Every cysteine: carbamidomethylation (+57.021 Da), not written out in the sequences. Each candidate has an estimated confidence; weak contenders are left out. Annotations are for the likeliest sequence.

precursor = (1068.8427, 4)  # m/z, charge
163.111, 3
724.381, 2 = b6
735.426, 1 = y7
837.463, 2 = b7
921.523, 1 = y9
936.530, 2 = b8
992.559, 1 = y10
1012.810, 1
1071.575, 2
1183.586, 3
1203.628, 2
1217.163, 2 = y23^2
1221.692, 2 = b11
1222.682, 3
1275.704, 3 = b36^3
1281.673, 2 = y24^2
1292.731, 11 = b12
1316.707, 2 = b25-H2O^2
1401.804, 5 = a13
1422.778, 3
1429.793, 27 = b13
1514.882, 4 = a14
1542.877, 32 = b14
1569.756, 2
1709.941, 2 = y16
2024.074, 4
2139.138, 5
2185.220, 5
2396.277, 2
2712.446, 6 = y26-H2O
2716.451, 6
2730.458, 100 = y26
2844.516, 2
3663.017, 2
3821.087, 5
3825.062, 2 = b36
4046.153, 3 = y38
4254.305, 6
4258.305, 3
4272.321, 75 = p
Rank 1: LLSHCLLVTLAAHLPAEFTPAVHASLDK[Methyl]FLASVSTVLTSK
Probability correct: 30%
Also possible: LLSHCLLVTLAAHLPAEFTPAVHASLD[Methyl]KFLASVSTVLTSK, 5%; other, 65%
The fragments leave the site open.

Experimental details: The sample was sourced from Homo sapiens. Sample details: material: kidney glomeruli (laser-microdissected, FFPE biopsy); clinical group: minimal change disease. Protease used: trypsin. The mass spectrometer used for acquisition was Q Exactive.